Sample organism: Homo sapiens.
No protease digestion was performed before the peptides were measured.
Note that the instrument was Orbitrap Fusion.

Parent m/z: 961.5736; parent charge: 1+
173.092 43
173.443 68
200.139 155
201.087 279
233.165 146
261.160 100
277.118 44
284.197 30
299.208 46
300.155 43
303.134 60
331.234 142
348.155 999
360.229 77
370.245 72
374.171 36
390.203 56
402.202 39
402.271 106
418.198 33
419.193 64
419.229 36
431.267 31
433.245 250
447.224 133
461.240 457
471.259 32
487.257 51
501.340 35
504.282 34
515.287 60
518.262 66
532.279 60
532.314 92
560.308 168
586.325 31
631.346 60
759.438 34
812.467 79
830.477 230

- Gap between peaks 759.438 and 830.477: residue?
  Peak-to-peak difference 71.039; matches alanine (A), residue mass 71.037.

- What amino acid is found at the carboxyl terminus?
  L/I, leucine or isoleucine.

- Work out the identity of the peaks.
  331.234  y3
402.271  y4
501.340  y5
201.087  b2
348.155  b3
461.240  b4
560.308  b5
631.346  b6
759.438  b7
830.477  b8
812.467  b8-H2O
173.092  a2
433.245  a4
532.314  a5
200.139  int. AK
233.165  int. FI-CO
261.160  int. FI
277.118  int. EF
284.197  int. IVA
299.208  int. VAK
360.229  int. FIV
370.245  int. VAKA
390.203  int. EFI
431.267  int. FIVA

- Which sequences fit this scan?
  AEFIVAKAI
Est. probability: 99%

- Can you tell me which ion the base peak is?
  The ion observed at m/z 348.155 is b3. It represents the first 3 residues (AEF), charge 1+.